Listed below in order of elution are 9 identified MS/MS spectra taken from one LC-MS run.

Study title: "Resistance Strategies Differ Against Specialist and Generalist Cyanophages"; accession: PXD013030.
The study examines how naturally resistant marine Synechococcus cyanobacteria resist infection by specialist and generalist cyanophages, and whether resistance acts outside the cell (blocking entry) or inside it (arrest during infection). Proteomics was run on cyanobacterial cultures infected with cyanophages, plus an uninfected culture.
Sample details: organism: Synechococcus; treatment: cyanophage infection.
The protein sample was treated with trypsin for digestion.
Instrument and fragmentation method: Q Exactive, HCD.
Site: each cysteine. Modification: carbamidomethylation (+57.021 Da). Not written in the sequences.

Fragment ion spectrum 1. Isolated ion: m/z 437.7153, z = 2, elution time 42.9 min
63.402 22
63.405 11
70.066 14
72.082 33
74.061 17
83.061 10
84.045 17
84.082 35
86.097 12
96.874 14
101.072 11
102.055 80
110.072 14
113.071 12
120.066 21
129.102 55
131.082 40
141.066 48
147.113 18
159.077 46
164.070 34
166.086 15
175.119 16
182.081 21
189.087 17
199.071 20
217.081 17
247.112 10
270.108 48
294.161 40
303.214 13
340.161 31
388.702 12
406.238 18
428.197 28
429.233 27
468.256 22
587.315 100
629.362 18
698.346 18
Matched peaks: 120.07 [y1 +T]; 587.32 [y5]; 294.16 [y5^2]; 159.08 [b2 +AS]; 102.06 [y1-H2O]; 698.35 [y6-H2O]; 141.07 [b2-H2O]; 270.11 [b3-H2O]; 131.08 [a2]; 189.09 [internal SE-CO]; 199.07 [internal SE-H2O]; 217.08 [internal SE]; 340.16 [internal PNQ]; 468.26 [internal PNQK]; 70.07 [immonium P]; 74.06 [immonium T]; 84.05 [immonium E-H2O]; 84.08 [immonium K-NH3]; 101.07 [immonium Q]
Top hit: ASEPNQKT
Certainty: strong, 90%
Lower-ranked matches: none found
Theoretical neutral mass: 873.4192 Da; Intensity explained: 61%; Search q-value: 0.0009; Precursor neutral mass: 873.416 Da

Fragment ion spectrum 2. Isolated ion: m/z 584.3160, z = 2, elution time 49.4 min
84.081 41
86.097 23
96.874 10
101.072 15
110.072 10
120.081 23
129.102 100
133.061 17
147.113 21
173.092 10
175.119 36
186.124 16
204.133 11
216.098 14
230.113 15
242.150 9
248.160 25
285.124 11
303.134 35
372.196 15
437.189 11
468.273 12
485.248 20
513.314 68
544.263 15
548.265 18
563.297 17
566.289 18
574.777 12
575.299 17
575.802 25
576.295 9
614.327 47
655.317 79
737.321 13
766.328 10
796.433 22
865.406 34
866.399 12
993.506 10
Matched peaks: 175.12 [y1 +R]; 513.31 [y4 +QPL]; 796.43 [y7 +PAD]; 216.10 [b2 +SQ]; 372.20 [b3 +R]; 655.32 [b6 +PAD]; 993.51 [b9 +QPL]; 575.80 [precursor-NH3^2]; 86.10 [immonium L/I]; 101.07 [immonium Q]
Top hit: SQRPADQPLR
Certainty: strong, 90%
Lower-ranked matches: none found
Theoretical neutral mass: 1166.6156 Da; Intensity explained: 33%; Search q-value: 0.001; Precursor neutral mass: 1166.617 Da

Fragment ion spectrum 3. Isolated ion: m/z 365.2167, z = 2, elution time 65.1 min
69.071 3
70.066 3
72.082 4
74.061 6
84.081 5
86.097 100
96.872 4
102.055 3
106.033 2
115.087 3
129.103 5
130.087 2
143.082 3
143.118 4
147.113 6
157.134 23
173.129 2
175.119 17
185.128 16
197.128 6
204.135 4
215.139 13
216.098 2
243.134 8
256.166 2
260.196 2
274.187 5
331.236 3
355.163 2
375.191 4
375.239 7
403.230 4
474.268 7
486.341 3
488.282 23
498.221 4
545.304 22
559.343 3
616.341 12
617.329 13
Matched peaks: 175.12 [y1 +R]; 403.23 [y3 +LD]; 474.27 [y4 +A]; 545.30 [y5 +A]; 616.34 [y6 +A]; 185.13 [b2 +LA]; 256.17 [b3 +A]; 157.13 [a2]; 115.09 [internal AA-CO]; 143.08 [internal AA]; 86.10 [immonium L/I]
Top hit: LAAALDR
Certainty: very strong, 98%
Lower-ranked matches: none found
Theoretical neutral mass: 728.4181 Da; Intensity explained: 58%; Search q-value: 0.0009; Precursor neutral mass: 728.419 Da

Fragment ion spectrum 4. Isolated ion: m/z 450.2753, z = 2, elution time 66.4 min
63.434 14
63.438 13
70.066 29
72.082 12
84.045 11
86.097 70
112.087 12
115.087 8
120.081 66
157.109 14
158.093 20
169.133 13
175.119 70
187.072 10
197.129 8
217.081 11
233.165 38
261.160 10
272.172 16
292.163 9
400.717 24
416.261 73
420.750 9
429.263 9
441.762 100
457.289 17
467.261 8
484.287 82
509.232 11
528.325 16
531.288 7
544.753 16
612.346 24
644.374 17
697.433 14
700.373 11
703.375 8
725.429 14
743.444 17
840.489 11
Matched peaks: 175.12 [y1 +R]; 416.26 [y3 +QI]; 531.29 [y4 +D]; 644.37 [y5 +L]; 743.44 [y6 +V]; 484.29 [b4]; 612.35 [b5 +Q]; 725.43 [b6 +I]; 157.11 [y1-H2O]; 158.09 [y1-NH3]; 467.26 [b4-NH3]; 697.43 [a6]; 441.76 [precursor-NH3^2]; 72.08 [immonium V]; 84.05 [immonium Q-NH3]; 86.10 [immonium L/I]; 112.09 [immonium R-NH3]
Top hit: RVLDQIR
Certainty: strong, 95%
Lower-ranked matches: none found
Theoretical neutral mass: 898.5348 Da; Intensity explained: 60%; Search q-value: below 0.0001; Precursor neutral mass: 898.536 Da

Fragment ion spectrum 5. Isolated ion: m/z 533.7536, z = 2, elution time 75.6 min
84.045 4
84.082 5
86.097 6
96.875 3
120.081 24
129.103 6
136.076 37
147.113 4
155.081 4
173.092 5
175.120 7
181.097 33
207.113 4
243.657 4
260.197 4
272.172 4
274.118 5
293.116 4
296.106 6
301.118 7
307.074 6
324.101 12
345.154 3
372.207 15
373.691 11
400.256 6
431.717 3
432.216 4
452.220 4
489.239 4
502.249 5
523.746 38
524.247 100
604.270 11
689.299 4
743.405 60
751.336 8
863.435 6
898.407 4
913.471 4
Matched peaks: 175.12 [y1 +R]; 743.41 [y6]; 372.21 [y6^2]; 452.22 [y7^2 +C]; 324.10 [b2 +YC]; 296.11 [a2]; 84.05 [immonium E-H2O]; 86.10 [immonium L/I]; 136.08 [immonium Y]
Top hit: YCPQETLR
Certainty: strong, 90%
Lower-ranked matches: none found
Theoretical neutral mass: 1065.4913 Da; Intensity explained: 31%; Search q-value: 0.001; Precursor neutral mass: 1065.493 Da

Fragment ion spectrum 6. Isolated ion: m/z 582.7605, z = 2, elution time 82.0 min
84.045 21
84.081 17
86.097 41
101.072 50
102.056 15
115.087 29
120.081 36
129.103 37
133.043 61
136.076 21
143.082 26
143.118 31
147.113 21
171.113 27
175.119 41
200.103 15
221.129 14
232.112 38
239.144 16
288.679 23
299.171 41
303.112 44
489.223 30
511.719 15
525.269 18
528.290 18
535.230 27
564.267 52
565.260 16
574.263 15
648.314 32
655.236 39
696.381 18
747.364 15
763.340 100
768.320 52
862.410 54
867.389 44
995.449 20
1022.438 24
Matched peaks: 175.12 [y1 +R]; 535.23 [y4 +CAE]; 648.31 [y5 +L]; 763.34 [y6 +D]; 862.41 [y7 +V]; 1022.44 [y8 +C]; 511.72 [y8^2]; 143.08 [b2 +AA]; 303.11 [b3 +C]; 115.09 [a2]; 84.05 [immonium E-H2O]; 86.10 [immonium L/I]; 102.06 [immonium E]; 133.04 [immonium C(cam)]
Top hit: AACVDLCAER
Certainty: very strong, 99%
Lower-ranked matches: none found
Theoretical neutral mass: 1163.5063 Da; Intensity explained: 42%; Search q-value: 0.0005; Precursor neutral mass: 1163.506 Da

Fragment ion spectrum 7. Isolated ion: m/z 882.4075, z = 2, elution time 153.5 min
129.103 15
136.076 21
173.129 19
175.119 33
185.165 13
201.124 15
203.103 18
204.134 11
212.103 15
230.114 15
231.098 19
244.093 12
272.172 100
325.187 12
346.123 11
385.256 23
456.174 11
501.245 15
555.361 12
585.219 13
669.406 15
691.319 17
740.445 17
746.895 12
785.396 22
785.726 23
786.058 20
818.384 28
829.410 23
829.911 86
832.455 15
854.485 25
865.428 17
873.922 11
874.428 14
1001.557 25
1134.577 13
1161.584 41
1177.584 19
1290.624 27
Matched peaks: 175.12 [y1 +R]; 272.17 [y2 +P]; 385.26 [y3 +I]; 555.36 [y5 +GL]; 669.41 [y6 +N]; 740.45 [y7 +A]; 854.49 [y8 +N]; 1001.56 [y9 +F]; 1161.58 [y10 +C]; 1290.62 [y11 +E]; 231.10 [b2 +TE]; 346.12 [b3 +D]; 456.17 [b5-H2O]; 585.22 [b6-H2O]; 203.10 [a2]; 244.09 [internal DGA]
Top hit: TEDGAECFNANGLIPR
Certainty: very strong, 99%
Lower-ranked matches: none found
Theoretical neutral mass: 1762.7944 Da; Intensity explained: 46%; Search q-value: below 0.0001; Precursor neutral mass: 1762.800 Da

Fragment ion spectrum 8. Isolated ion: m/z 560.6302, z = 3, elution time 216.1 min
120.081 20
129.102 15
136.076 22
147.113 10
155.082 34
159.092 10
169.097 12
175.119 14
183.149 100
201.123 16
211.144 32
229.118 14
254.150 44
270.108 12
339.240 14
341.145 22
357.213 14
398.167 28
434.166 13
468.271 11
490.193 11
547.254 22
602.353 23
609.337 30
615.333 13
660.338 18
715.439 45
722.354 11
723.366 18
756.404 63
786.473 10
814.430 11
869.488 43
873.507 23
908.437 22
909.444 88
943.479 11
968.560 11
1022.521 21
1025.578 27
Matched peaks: 147.11 [y1 +K]; 602.35 [y5]; 715.44 [y6 +I]; 786.47 [y7 +A]; 873.51 [y8 +S]; 434.17 [b4]; 547.25 [b5 +I]; 660.34 [b6 +L]; 129.10 [y1-H2O]; 270.11 [b3-NH3]
Top hit: TGQM(ox)ILM(ox)SAIDNLIK
Certainty: very strong, 99%
Lower-ranked matches: none found
Theoretical neutral mass: 1678.8634 Da; Intensity explained: 20%; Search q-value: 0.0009; Precursor neutral mass: 1678.869 Da
Looks chimeric with: VDHDTLATVEVIEQAFGHVR (4+, m/z 559.79): 175.12 [y1]; 468.27 [y4]; 615.33 [y5]; 814.43 [y7]; 943.48 [y8]

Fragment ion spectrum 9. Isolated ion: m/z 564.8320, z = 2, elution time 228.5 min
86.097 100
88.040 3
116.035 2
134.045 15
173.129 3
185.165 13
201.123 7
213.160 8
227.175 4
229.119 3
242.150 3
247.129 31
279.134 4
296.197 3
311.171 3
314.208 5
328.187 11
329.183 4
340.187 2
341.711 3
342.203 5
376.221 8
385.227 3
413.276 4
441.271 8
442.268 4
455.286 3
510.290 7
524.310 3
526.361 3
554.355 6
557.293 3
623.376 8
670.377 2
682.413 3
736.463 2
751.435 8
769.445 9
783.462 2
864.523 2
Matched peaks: 134.05 [y1 +D]; 247.13 [y2 +L]; 213.16 [b2 +LV]; 328.19 [b3 +D]; 441.27 [b4 +L]; 554.36 [b5 +L]; 682.41 [b6 +Q]; 769.45 [b7 +S]; 116.04 [y1-H2O]; 229.12 [y2-H2O]; 342.20 [y3-H2O]; 557.29 [y5-H2O]; 670.38 [y6-H2O]; 783.46 [y7-H2O]; 751.44 [b7-H2O]; 864.52 [b8-H2O]; 185.17 [a2]; 413.28 [a4]; 526.36 [a5]; 173.13 [internal SL-CO]; 201.12 [internal SL]; 227.18 [internal LL]; 242.15 [internal LQ]; 296.20 [internal SLL-H2O]; 311.17 [internal LQS-H2O]; 314.21 [internal SLL]; 329.18 [internal LQS]; 442.27 [internal LLQS]; 86.10 [immonium L/I]; 88.04 [immonium D]
Top hit: LVDLLQSLLD
Certainty: very strong, 99%
Lower-ranked matches: none found
Theoretical neutral mass: 1127.6438 Da; Intensity explained: 86%; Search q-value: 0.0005; Precursor neutral mass: 1127.649 Da